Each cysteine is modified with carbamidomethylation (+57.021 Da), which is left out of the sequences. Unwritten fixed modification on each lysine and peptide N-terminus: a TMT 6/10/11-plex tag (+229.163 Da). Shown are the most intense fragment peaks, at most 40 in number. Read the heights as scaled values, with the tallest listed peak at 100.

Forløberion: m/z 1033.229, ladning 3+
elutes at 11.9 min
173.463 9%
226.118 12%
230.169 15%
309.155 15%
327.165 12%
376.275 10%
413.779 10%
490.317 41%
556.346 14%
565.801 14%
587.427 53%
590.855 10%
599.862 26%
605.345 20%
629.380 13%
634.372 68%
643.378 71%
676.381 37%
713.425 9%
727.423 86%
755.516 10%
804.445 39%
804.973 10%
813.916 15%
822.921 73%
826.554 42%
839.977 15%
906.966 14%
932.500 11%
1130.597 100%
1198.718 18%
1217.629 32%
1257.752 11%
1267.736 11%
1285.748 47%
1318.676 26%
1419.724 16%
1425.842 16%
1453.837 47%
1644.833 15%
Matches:
  KPAAPSTSSPAPGATTSPTQQADNK: 99%
Formula: C124[13C]12H224N33[15N]3O45
Measured neutral mass: 3096.665 Da
Order taken from the database: P2-A3, P5-T7, P10-A11, P12-A14, P18-T19
Matched peaks: 1130.597 [y8]; 727.423 [b11++]; 822.921 [y14++]; 643.378 [b9++]; 634.372 [b9-H2O++]; 587.427 [b1]; 1285.748 [b9]; 1453.837 [b11]; 826.554 [b4]; 490.317 [y2]; 804.445 [y5]; 676.381 [y4]; 1217.629 [y9]; 1318.676 [y10]; 599.862 [b8++]; 605.345 [y3]; 1198.718 [b8]; 1419.724 [y11]; 1425.842 [a11]; 813.916 [y14-H2O++]; 230.169 [cleaved tag]; 839.977 [b14++]; 309.155 [internal-PTQ-H2O]; 1644.833 [y14]; 906.966 [y16++]; 565.801 [y8++]; 556.346 [b7++]; 327.165 [internal-PTQ]; 226.118 [internal-APG]; 932.500 [y6]; 1257.752 [a9]; 1267.736 [b9-H2O]; 376.275 [y1]; 413.779 [b4++]; 755.516 [b3]; 590.855 [b8-H2O++]

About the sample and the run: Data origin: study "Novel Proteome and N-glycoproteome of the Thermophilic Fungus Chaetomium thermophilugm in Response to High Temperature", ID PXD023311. The sample derives from Thermochaetoides thermophila. Sample conditions: strain: CGMCC 3.17990; material: mycelium; medium: CCM medium; time: 3 days growth; temperature: 30, 50 and 55 °C mixed in one TMT set; fraction: 10. Digestion of the proteins employed trypsin. Mass spectrometer: Q Exactive Plus. Fragmentation method: HCD.